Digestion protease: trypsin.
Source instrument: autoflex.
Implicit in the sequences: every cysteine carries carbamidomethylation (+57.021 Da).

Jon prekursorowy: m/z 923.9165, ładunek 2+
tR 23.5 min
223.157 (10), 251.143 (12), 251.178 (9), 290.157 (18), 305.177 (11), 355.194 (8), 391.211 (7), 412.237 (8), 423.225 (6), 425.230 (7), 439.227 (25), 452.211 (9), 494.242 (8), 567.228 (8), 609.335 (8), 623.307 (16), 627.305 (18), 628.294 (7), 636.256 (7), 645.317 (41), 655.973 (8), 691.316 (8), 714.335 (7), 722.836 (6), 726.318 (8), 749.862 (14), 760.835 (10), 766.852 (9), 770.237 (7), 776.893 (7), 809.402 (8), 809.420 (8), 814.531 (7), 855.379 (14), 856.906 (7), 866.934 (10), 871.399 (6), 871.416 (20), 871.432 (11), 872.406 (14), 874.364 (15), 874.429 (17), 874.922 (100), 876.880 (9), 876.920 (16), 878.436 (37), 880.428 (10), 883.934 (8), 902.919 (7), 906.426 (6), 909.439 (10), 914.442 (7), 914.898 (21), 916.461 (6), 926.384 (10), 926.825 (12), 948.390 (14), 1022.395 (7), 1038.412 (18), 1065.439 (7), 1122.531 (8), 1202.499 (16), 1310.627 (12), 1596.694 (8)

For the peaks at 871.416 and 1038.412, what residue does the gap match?
Gap 166.996: serine (S) with phosphorylation, residue mass 166.998.

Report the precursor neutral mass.
First m/z − 1.00728, then × 2: 1845.818 Da.

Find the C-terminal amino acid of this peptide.
Lysine (K)

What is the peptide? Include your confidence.
HLSTPSSVS[+79.9663]PEPQDSAK
ID confidence: near certain, 98%
Not ruled out: -

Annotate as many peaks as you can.
| m/z | ion |
|---|---|
| 223.157 | a2+ |
| 305.177 | y3+ |
| 439.227 | b4+ |
| 452.211 | int. PEPQ |
| 623.307 | b6+ |
| 627.305 | y6-H2O+ |
| 628.294 | y6-NH3+ |
| 645.317 | y6+ |
| 722.836 | b14-H3PO4++ |
| 749.862 | y15-H3PO4++ |
| 809.420 | b8+ |
| 855.379 | y16++ |
| 871.416 | y8+ |
| 874.922 | prec-H3PO4++ |
| 878.436 | b9-H3PO4+ |
| 914.898 | prec-H2O++ |
| 1038.412 | y9+ |
| 1202.499 | b11+ |
| 1310.627 | y13-H3PO4+ |
| 1596.694 | y15+ |